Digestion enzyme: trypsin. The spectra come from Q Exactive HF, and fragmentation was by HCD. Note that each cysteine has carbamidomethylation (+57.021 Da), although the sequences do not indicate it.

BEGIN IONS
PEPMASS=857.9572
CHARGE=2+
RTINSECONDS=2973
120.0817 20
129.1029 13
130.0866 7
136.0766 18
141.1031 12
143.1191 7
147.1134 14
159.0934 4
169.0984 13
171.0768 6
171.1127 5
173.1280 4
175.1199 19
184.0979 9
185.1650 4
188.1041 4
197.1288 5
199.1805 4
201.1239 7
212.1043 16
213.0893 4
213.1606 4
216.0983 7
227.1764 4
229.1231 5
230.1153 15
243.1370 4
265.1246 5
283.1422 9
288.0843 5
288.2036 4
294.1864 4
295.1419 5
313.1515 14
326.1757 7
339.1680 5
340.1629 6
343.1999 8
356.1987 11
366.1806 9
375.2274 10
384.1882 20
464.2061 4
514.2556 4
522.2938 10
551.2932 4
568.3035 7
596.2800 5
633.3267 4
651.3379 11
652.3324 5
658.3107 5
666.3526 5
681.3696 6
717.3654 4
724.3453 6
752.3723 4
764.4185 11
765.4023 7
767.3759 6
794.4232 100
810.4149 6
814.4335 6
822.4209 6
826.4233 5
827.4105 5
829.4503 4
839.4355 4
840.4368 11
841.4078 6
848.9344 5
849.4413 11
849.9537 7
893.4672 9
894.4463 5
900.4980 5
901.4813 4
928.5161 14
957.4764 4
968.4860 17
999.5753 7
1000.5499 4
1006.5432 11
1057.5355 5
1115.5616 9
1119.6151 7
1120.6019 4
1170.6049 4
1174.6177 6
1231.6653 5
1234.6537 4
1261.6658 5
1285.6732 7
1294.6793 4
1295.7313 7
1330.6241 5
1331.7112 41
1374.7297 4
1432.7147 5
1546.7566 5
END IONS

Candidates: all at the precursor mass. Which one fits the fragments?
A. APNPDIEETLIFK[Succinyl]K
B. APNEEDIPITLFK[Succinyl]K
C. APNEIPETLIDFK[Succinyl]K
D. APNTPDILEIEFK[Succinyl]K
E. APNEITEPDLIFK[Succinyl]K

Option: D; peptide: APNTPDILEIEFK[Succinyl]K.

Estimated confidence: probable
Peak assignments:
120.0817 → imm. F
129.1029 → y1-H2O
130.0866 → y1-NH3
141.1031 → a2
147.1134 → y1
169.0984 → b2
265.1246 → b3-H2O
283.1422 → b3
295.1419 → int. PNT-H2O
313.1515 → int. PNT
366.1806 → b4-H2O
375.2274 → y2
384.1882 → b4
464.2061 → b5-NH3
522.2938 → y3
633.3267 → y4-H2O
651.3379 → y4
666.3526 → y10^2
764.4185 → y5
765.4023 → y12-NH3^2
822.4209 → b8
848.9344 → precursor-H2O^2
849.4413 → precursor-NH3^2
893.4672 → y6
1006.5432 → y7
1119.6151 → y8
1234.6537 → y9
1331.7112 → y10